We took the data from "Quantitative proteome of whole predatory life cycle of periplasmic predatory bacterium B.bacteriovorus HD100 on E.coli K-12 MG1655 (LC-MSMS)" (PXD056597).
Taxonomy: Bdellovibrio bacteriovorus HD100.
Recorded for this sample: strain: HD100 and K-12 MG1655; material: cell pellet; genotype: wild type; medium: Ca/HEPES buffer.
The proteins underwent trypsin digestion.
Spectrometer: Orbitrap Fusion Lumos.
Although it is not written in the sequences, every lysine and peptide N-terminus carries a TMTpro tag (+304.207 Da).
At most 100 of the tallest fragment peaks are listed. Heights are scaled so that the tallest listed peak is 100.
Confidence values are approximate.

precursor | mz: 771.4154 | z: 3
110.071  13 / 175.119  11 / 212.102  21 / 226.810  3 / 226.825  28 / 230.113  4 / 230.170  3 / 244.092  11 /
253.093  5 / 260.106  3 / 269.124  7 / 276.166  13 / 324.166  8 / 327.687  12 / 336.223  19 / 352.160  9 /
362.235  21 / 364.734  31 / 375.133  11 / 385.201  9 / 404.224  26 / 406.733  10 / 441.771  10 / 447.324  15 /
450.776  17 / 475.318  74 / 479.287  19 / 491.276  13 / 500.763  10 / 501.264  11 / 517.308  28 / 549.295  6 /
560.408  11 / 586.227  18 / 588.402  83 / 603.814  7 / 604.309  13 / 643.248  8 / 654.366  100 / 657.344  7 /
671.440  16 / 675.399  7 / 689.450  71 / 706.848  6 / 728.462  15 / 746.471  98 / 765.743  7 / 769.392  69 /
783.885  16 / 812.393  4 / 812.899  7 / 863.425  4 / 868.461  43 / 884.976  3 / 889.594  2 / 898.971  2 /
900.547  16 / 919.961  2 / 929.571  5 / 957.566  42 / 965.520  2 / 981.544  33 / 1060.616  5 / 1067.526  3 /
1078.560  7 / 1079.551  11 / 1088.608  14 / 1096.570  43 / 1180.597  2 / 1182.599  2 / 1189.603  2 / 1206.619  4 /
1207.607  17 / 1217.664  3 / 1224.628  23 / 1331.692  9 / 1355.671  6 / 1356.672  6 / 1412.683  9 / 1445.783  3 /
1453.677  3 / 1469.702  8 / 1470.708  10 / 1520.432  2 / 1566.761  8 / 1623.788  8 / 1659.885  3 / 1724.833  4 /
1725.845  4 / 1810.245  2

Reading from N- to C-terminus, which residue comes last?
It is arginine (R).

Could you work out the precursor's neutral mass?
2311.224 Da [(m/z − 1.00728) × 3].

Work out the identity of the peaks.
imm H 110.071, y1 175.119, internal GPG 212.102, internal QT 230.113, internal QD 244.092, internal DH 253.093, internal MQ 260.106, internal GPGG 269.124, y2 276.166, y5++ 327.687, internal VDH 352.160, b1 362.235, internal MQD 375.133, y6++ 385.201, y3 404.224, a2 447.324, b2 475.318, y8++ 491.276, y4 517.308, a3 560.408, internal PGGMQD 586.227, b3 588.402, y10-H2O++ 603.814, y10-NH3++ 604.309, y5 654.366, b4-H2O 671.440, b4 689.450, y12++ 706.848, b5-H2O 728.462, b5 746.471, precursor-NH3+++ 765.743, y6 769.392, y14++ 783.885, y15++ 812.393, y15++ isotope 812.899, y7 868.461, b7 900.547, a8 929.571, b8 957.566, y8 981.544, a9 1060.616, y9-H2O 1078.560, y9-NH3 1079.551, b9 1088.608, y9 1096.570, y10-H2O 1206.619, y10-NH3 1207.607, y10 1224.628, b11 1331.692, y11 1355.671, y11 isotope 1356.672, y12 1412.683, y13 1469.702, y13 isotope 1470.708, y14 1566.761, y15 1623.788, y16 1724.833, y16 isotope 1725.845

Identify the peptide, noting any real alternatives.
GLLTGPGGMQDLVDHLQTR (prob. 99%)